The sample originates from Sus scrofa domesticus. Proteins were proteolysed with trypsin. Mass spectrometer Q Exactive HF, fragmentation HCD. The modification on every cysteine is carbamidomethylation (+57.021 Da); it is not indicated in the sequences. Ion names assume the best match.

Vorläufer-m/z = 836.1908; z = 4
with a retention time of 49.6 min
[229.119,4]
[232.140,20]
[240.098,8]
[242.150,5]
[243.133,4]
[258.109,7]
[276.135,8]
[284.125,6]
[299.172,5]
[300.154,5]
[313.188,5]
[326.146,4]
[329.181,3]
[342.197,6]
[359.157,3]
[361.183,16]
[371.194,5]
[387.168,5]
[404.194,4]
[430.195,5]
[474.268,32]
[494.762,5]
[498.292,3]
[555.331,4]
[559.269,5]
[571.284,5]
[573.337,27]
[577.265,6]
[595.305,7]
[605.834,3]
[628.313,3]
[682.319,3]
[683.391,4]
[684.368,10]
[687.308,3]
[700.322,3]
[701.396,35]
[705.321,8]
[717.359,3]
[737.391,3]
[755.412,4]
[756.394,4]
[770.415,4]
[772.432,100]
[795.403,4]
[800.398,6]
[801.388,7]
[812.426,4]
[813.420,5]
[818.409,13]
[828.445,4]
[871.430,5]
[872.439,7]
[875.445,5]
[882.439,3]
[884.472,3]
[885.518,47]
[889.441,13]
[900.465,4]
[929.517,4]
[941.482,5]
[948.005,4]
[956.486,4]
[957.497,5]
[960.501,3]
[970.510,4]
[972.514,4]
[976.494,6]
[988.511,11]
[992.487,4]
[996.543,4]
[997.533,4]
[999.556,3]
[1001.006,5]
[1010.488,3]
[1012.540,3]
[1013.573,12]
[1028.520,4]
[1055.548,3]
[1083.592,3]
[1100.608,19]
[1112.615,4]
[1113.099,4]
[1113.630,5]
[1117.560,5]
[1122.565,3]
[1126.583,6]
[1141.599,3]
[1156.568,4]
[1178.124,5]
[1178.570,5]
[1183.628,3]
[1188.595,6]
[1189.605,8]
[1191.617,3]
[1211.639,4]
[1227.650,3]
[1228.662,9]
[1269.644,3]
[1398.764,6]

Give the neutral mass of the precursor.
3340.734 Da = 4 × (m/z − 1.00728).

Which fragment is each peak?
229.119 (int VE), 232.140 (y2), 240.098 (int EQ-H2O), 242.150 (int QL), 243.133 (int LE), 258.109 (int EQ), 276.135 (int QF), 284.125 (b3-H2O), 299.172 (int QGL), 300.154 (int AVE), 313.188 (int QLA), 329.181 (int LQS), 342.197 (y6-H2O++), 359.157 (int TEQ), 361.183 (y3), 371.194 (int LEQ), 404.194 (int QFQ), 430.195 (b4), 474.268 (y4), 498.292 (y9-H2O++), 555.331 (y5-H2O), 573.337 (y5), 577.265 (b5), 605.834 (y11-H2O++), 683.391 (y6-H2O), 684.368 (y6-NH3), 687.308 (b6-H2O), 701.396 (y6), 705.321 (b6), 755.412 (y7-NH3), 772.432 (y7), 800.398 (b7-H2O), 801.388 (b7-NH3), 818.409 (b7), 871.430 (b8-H2O), 885.518 (y8), 889.441 (b8), 948.005 (y17-NH3++), 970.510 (b9-H2O), 988.511 (b9), 992.487 (b18-NH3++), 996.543 (y9-NH3), 1001.006 (b18++), 1013.573 (y9), 1083.592 (y10-NH3), 1100.608 (y10), 1113.099 (y20++), 1117.560 (b10), 1156.568 (b21-NH3++), 1188.595 (b11), 1189.605 (b11 isotope), 1211.639 (y11-NH3), 1228.662 (y11), 1398.764 (y13)

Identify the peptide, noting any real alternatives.
ATEQFQLAVEALEQEKQGLQSQIAQVLEGR
Estimated confidence: confident

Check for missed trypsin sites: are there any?
1, on the C-terminal side of K16.

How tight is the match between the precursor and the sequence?
Computed m/z 836.1889, giving +2.3 ppm error.

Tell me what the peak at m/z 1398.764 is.
m/z 1398.764 is identified as y13, representing the last 13 residues (GLQSQIAQVLEGR), charge 1+.